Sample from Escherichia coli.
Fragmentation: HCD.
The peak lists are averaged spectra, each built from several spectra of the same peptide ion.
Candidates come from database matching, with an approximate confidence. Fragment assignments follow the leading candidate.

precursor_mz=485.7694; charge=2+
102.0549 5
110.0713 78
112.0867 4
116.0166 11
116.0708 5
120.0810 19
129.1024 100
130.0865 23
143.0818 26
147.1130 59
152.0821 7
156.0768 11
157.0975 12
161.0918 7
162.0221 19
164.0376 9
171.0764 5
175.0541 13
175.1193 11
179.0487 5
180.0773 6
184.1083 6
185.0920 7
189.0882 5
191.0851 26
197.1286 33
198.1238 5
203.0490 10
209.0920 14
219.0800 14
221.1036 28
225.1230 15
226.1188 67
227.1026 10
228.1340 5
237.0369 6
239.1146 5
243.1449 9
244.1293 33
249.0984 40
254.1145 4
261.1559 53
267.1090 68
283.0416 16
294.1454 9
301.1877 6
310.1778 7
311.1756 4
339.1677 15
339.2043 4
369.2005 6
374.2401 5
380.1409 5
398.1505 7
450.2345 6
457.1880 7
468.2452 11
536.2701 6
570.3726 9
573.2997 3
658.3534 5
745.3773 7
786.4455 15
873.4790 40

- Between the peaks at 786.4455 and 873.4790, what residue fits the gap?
  The gap equals 87.0335 and corresponds to serine (S), which has a residue mass of 87.0320.

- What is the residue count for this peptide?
  A total of 9 residues.

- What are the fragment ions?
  {"y1": 147.1130, "y3": 301.1877, "y5": 570.3726, "y7": 786.4455, "y8": 873.4790, "b2": 185.0920, "y1-H2O": 129.1024, "y1-NH3": 130.0865, "b3-H2O": 254.1145, "a2": 157.0975, "a3": 244.1293, "imm E": 102.0549, "imm R-NH3": 112.0867}

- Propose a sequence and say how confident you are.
  PSSEIRPGK
Conf.: high, 99%

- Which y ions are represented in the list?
  y1, y3, y5, y7 and y8.

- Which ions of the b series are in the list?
  b2.